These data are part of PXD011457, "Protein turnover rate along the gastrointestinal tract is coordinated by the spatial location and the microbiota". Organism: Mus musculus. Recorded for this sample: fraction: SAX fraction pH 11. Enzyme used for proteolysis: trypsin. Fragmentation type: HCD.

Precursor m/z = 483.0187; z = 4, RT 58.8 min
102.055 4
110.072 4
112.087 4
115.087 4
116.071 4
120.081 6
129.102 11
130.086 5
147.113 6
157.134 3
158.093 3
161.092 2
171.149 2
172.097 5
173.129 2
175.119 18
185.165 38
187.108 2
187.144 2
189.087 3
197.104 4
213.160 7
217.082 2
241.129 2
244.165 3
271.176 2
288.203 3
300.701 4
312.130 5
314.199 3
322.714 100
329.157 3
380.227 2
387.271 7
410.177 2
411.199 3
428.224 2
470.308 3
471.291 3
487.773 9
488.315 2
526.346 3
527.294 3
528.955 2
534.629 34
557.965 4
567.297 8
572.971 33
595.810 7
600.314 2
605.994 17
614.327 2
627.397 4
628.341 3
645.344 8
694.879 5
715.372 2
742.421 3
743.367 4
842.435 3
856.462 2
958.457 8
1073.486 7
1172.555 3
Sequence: IVDGRVVSETNDTRVLR, 99%
Calculated mass: 1928.0439 Da
Backbone bonds with an ion: 12 of 16
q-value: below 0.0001
Annotation:
175.119 y1
288.203 y2
387.271 y3
322.714 y5++
380.227 y6++
487.773 y8++
595.810 y10++
645.344 y11++
694.879 y12++
534.629 y14+++
572.971 y15+++
605.994 y16+++
213.160 b2
158.093 y1-NH3
271.176 y2-NH3
526.346 y4-NH3
627.397 y5-NH3
314.199 y5-NH3++
742.421 y6-NH3
856.462 y7-NH3
185.165 a2
187.108 int. VS
189.087 int. SE-CO
217.082 int. SE
329.157 int. DGR
428.224 int. VDGR
470.308 int. TRVL
102.055 immonium E
112.087 immonium R-NH3